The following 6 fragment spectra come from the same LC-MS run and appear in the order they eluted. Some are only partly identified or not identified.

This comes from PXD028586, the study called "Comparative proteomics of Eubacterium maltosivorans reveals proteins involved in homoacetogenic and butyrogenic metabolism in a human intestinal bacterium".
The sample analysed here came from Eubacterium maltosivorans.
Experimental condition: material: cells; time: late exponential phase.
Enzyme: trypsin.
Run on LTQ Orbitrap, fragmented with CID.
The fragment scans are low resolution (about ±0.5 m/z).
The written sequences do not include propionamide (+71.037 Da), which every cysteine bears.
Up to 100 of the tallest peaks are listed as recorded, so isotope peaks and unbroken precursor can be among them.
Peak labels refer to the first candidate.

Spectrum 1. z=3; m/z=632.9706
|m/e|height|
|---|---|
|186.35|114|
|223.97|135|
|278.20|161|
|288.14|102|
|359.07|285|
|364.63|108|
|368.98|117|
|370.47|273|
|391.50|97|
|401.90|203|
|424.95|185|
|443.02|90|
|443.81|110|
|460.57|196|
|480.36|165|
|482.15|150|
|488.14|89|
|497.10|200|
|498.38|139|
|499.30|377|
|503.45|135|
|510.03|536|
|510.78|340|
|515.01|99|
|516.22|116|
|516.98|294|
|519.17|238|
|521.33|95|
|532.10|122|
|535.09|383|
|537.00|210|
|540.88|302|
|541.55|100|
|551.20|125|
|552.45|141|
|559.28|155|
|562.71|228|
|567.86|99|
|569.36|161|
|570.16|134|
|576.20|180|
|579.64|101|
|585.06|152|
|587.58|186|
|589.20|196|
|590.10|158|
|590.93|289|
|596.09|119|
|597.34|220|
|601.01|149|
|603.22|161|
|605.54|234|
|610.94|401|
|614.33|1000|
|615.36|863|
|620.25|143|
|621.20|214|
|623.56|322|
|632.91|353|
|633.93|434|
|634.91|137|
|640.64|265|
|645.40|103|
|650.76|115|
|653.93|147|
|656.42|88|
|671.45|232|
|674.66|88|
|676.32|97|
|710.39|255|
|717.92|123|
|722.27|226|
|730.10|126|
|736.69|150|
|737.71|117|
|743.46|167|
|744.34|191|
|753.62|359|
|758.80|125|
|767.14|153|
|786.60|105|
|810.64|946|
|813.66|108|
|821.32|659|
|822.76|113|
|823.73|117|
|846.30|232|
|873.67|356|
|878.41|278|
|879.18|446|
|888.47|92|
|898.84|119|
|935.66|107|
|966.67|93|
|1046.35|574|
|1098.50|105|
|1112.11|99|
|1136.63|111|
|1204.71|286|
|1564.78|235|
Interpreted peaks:
m/z 480.36: y4
m/z 488.14: b8²⁺
m/z 510.03: y10²⁺
m/z 515.01: b9-H2O²⁺
m/z 535.09: b15³⁺
m/z 540.88: y15³⁺
m/z 603.22: y12²⁺
m/z 671.45: y13²⁺ or b12-H2O²⁺
m/z 722.27: y7
m/z 758.80: b14²⁺
m/z 810.64: y15²⁺
m/z 878.41: b7
m/z 1046.35: b9
m/z 1204.71: y12
Possible peptides: {"FEDYHGEPAKNAGVSFK isolated at M+1": "95%"}
PTMs: none; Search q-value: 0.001

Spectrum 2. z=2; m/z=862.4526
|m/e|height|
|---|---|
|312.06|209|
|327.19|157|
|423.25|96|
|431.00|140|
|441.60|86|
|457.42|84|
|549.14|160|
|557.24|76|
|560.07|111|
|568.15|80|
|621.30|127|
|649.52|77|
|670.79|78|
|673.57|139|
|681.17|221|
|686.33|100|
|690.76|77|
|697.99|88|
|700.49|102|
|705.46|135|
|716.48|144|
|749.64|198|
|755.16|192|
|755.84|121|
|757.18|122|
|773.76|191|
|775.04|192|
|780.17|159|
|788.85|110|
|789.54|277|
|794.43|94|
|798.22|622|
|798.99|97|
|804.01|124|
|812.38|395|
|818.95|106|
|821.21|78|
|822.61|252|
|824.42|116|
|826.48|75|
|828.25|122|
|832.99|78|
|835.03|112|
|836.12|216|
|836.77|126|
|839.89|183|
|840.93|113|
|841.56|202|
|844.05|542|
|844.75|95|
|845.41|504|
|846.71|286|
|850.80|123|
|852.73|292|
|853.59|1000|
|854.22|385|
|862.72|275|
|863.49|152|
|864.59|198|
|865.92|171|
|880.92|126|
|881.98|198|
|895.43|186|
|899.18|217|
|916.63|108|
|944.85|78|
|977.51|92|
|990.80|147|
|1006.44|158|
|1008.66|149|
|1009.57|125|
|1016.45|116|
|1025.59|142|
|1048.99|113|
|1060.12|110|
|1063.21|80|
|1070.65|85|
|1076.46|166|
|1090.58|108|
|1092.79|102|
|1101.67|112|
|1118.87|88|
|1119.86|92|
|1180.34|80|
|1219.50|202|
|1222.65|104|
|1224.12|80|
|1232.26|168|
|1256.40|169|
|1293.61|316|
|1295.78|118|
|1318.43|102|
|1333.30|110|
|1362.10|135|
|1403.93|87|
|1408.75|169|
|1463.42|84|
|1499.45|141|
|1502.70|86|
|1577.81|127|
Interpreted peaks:
m/z 423.25: y7²⁺
m/z 798.22: y14²⁺
m/z 845.41: y7
m/z 852.73: precursor-H2O²⁺
m/z 1006.44: b9
m/z 1222.65: y10
m/z 1293.61: y11
m/z 1408.75: y12
Possible peptides: {"KGEDAFTEKLNETLK isolated at M+1": "99%"}
PTMs: none; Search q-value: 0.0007

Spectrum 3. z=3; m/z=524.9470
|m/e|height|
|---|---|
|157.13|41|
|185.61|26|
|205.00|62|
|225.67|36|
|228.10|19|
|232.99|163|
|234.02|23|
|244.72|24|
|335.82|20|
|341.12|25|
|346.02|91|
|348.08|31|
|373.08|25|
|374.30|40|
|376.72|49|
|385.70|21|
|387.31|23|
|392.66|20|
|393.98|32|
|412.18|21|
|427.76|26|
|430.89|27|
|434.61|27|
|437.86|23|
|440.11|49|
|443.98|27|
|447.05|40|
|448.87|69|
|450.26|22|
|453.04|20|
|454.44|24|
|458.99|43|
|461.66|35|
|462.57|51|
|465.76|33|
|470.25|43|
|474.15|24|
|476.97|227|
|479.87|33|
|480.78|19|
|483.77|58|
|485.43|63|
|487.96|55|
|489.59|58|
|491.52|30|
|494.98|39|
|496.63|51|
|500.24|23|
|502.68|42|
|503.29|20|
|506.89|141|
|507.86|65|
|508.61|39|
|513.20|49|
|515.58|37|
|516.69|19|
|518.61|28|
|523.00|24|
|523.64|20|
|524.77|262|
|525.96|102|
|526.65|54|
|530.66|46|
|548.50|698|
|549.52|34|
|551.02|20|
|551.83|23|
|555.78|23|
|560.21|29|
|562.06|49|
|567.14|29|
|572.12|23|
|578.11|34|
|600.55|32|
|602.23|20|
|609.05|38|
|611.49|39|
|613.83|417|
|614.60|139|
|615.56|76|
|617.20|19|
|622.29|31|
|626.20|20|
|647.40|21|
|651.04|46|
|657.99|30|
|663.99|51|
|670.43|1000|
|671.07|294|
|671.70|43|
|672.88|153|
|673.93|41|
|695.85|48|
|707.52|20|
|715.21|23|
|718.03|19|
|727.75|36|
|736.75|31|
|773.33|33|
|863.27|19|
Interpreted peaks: no assignments
Possible peptides: none found

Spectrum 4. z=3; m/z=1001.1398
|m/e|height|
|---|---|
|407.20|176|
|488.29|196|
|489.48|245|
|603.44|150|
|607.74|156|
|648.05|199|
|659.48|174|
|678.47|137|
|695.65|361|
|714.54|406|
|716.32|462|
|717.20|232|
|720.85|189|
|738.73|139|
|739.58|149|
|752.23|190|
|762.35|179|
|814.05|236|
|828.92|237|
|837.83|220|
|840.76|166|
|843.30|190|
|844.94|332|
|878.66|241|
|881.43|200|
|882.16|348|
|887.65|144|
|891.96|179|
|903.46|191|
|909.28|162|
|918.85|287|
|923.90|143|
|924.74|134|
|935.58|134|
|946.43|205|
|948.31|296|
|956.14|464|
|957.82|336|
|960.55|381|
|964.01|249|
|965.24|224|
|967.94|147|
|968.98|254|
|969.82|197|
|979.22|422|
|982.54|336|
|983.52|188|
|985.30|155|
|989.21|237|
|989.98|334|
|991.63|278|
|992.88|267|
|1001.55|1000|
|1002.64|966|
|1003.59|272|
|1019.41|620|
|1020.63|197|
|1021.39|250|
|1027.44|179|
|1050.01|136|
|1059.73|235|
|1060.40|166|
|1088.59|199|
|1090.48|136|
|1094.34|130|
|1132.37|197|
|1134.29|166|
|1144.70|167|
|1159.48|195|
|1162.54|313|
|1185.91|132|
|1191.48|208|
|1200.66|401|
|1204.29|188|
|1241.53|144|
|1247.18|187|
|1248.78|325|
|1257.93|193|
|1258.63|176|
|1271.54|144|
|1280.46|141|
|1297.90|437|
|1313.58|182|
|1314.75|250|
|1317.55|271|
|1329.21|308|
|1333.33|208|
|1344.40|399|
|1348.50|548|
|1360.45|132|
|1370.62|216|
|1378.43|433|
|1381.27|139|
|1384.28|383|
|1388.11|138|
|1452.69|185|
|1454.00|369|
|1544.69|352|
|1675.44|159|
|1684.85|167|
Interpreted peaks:
m/z 407.20: b4
m/z 488.29: y4
m/z 659.48: y11²⁺
m/z 714.54: y6
m/z 843.30: b15²⁺
m/z 918.85: y15²⁺
m/z 946.43: b9-H2O or y25-H2O³⁺
m/z 956.14: b17²⁺
m/z 1019.41: y17²⁺
m/z 1144.70: b20²⁺
m/z 1257.93: b22²⁺
m/z 1314.75: b23²⁺
m/z 1317.55: y11
m/z 1348.50: y23²⁺
m/z 1384.28: y24²⁺
m/z 1684.85: b15
Possible peptides: {"M[Oxidation]SATTTQQVSNKYNNPEFN[Deamidated]DLINQAR": "30%", "M[Oxidation]SATTTQQVSN[Deamidated]KYNNPEFNDLINQAR": "15%", "M[Oxidation]SATTTQ[Deamidated]QVSNKYNNPEFNDLINQAR": "10%", "M[Oxidation]SATTTQQVSNKYNN[Deamidated]PEFNDLINQAR": "10%"}
The doubt is over which residue is modified.

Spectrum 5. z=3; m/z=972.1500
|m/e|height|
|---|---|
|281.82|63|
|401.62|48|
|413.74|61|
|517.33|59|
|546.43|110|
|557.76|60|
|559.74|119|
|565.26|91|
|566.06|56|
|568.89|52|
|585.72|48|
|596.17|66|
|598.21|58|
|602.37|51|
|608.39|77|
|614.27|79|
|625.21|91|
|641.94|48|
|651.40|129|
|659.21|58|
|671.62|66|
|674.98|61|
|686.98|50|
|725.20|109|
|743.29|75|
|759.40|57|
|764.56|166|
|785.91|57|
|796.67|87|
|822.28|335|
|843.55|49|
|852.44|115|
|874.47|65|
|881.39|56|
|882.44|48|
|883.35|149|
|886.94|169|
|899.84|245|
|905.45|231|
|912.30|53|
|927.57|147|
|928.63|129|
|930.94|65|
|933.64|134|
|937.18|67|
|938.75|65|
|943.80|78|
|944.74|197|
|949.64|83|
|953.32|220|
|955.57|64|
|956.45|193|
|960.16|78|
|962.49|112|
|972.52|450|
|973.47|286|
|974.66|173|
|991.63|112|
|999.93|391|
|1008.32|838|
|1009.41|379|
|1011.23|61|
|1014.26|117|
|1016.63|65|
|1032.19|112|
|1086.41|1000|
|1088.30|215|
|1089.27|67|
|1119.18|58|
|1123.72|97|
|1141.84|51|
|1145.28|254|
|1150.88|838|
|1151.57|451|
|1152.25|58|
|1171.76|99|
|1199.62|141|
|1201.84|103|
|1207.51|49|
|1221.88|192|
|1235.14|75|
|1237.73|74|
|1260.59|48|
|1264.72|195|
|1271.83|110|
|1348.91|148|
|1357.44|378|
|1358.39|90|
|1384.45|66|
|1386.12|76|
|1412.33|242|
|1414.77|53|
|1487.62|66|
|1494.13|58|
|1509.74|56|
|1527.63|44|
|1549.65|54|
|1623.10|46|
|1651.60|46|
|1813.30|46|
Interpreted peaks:
m/z 608.39: y5
m/z 614.27: b6
m/z 651.40: y11²⁺
m/z 743.29: b7
m/z 764.56: y13²⁺
m/z 881.39: b9-H2O
m/z 886.94: y15²⁺
m/z 933.64: y8
m/z 944.74: y16²⁺
m/z 991.63: b18²⁺
m/z 1008.32: y17²⁺
m/z 1086.41: y19²⁺
m/z 1145.28: b21-H2O²⁺
m/z 1150.88: y20²⁺
m/z 1207.51: y21²⁺
m/z 1264.72: y22²⁺
m/z 1357.44: y24²⁺
m/z 1527.63: y13
Possible peptides: {"TVGENIEGVQN[Deamidated]MNPEVIRPVENPYSK": "50%", "TVGENIEGVQNMN[Deamidated]PEVIRPVENPYSK": "30%", "TVGENIEGVQ[Deamidated]NMNPEVIRPVENPYSK": "15%"}
The doubt is over which residue is modified.

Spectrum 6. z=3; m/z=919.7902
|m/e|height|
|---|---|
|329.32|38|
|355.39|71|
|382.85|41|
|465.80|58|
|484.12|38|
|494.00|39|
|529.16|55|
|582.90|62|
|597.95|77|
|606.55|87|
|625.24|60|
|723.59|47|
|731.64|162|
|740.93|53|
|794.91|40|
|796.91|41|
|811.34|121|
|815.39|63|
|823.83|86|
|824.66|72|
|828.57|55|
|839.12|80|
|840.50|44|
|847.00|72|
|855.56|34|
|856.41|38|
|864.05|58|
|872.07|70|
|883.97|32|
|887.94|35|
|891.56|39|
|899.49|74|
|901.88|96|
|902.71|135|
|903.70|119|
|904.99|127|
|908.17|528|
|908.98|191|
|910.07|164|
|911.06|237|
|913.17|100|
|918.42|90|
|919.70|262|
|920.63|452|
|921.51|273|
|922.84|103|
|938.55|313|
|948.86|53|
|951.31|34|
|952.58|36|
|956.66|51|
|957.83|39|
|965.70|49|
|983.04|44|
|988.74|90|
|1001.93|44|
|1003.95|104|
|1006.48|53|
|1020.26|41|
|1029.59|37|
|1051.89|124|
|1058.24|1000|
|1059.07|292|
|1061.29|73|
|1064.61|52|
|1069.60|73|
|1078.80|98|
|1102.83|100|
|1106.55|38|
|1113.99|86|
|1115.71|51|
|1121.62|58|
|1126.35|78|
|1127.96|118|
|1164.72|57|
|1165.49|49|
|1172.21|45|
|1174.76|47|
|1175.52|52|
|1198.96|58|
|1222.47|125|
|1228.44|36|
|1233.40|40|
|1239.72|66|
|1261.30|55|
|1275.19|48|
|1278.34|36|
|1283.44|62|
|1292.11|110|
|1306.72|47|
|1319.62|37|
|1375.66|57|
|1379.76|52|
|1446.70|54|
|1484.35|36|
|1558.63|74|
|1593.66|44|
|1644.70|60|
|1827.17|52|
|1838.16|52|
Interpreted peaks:
m/z 731.64: y12²⁺ or b14-H2O²⁺
m/z 740.93: b14²⁺
m/z 823.83: y14-H2O²⁺
m/z 901.88: b17-H2O²⁺ or b17-NH3²⁺
m/z 938.55: y7
m/z 1006.48: b9
m/z 1058.24: y18²⁺
m/z 1222.47: y21²⁺
m/z 1292.11: b23²⁺
Possible peptides: {"EALN[Deamidated]TLPEHSAMNAIILNHYDAYR": "35%", "EALNTLPEHSAMNAIILNHYDAYR isolated at M+1": "15%", "EALNTLPEHSAMN[Deamidated]AIILNHYDAYR": "10%"}